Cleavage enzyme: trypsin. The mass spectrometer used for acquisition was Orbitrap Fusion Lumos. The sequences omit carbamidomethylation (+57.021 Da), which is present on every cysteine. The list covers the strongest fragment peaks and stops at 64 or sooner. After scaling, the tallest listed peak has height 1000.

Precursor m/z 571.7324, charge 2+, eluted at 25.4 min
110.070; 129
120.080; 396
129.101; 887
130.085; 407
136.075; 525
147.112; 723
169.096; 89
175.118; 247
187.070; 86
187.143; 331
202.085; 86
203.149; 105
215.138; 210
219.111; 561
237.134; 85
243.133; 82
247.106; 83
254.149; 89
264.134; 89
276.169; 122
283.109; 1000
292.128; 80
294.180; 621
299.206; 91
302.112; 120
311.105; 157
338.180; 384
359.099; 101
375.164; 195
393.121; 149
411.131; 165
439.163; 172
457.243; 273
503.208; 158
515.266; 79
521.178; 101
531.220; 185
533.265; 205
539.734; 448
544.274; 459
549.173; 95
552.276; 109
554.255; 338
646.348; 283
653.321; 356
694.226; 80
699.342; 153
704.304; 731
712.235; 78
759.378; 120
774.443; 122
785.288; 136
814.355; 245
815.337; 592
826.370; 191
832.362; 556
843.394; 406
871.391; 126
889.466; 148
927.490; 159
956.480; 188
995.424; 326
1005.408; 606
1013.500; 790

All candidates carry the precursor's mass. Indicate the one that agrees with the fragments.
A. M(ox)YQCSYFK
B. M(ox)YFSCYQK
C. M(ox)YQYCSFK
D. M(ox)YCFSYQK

The answer is A. Matched b and y ions by option: 9 for A, 4 for B, 7 for C and 4 for D.

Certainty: 99%
Ions assigned:
- 120.080: immonium F
- 129.101: y1-H2O
- 130.085: y1-NH3
- 136.075: immonium Y
- 147.112: y1
- 247.106: b2-CH4SO
- 264.134: int(YQ-CO)
- 276.169: y2-H2O
- 283.109: a2
- 292.128: int(YQ)
- 294.180: y2
- 311.105: b2
- 375.164: b3-CH4SO
- 393.121: int(CSY-H2O)
- 411.131: int(CSY)
- 439.163: b3
- 457.243: y3
- 539.734: p-CH4SO 2+
- 544.274: y4
- 704.304: y5
- 785.288: b6-CH4SO
- 814.355: y6-H2O
- 815.337: y6-NH3
- 832.362: y6
- 995.424: y7